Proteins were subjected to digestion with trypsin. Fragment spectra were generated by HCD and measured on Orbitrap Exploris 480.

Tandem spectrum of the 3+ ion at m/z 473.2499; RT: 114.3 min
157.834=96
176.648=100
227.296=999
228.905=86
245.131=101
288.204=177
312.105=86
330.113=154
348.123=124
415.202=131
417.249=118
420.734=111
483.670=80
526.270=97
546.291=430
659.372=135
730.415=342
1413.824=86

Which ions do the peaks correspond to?
288.20  y_2 +LR
417.25  y_3 +E
546.29  y_4 +E
659.37  y_5 +L
730.42  y_6 +A
348.12  b_3 +ESM
420.73  y_7-H2O(2+)
330.11  b_3-H2O
245.13  int(ML)

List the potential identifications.
ESMLVQALEELR - 0.99